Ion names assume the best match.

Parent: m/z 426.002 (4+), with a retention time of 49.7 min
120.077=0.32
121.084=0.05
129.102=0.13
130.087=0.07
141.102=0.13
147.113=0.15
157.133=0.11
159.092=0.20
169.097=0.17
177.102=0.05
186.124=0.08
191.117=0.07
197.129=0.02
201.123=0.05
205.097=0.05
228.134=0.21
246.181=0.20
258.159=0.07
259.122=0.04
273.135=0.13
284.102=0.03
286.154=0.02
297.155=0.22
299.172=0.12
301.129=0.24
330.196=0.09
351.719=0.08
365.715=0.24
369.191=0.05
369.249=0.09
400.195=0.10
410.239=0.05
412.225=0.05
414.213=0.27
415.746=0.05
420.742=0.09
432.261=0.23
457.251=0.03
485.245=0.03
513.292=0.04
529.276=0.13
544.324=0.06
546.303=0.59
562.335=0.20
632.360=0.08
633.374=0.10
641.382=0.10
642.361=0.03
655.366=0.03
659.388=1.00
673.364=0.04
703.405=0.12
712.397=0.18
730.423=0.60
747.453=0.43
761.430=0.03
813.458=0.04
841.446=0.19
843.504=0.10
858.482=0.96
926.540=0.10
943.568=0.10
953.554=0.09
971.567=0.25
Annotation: y1 (147.113), y2 (246.181), y3 (432.261), y4 (546.303), y7 (843.504), b2²⁺ (129.102), b5 (562.335), b6 (659.388), b6²⁺ (330.196), b7 (730.423), b7²⁺ (365.715), b8 (858.482), b9 (971.567), y1-NH3 (130.087), y4-NH3 (529.276), b5-H2O (544.324), b6-H2O (641.382), b6-NH3 (642.361), b8-H2O²⁺ (420.742), b9-H2O (953.554), b10-NH3²⁺ (513.292), a9 (943.568), internal PA-CO (141.102), internal PA (169.097), internal GF-CO (177.102), internal KG (186.124), internal GF (205.097), internal IN (228.134), internal WV-CO (258.159), internal NW-CO (273.135), internal WV (286.154), internal PAQ (297.155), internal AIN (299.172), internal NW (301.129), internal NWV (400.195), internal PAQL (410.239), internal INW (414.213), Imm-W (159.092)
Best hit: KKGFTPAQLAINWVK
Match confidence: 99%
Mods: none | Calculated mass: 1699.9774 Da | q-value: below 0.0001 | Protein: NADP-dependent oxidoreductase domain-containing protein (SMACR_00518, A0A8S9A5I5) | Precursor neutral mass: 1699.979 Da | Order taken from the database: G3-T5, A10-I11

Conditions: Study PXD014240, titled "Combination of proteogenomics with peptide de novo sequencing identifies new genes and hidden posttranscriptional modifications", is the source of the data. The sample originates from Sordaria macrospora. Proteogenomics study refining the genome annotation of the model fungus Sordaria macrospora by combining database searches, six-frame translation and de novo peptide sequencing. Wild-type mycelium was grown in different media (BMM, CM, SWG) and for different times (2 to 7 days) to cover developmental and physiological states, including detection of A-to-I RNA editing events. Recorded for this sample: strain: R19027 (wild type); genotype: wild type; genome: PRJNA391581; material: mycelium; time: 7 days; medium: BMM liquid medium; method: trypsin digestion, pH 8. Digested with trypsin.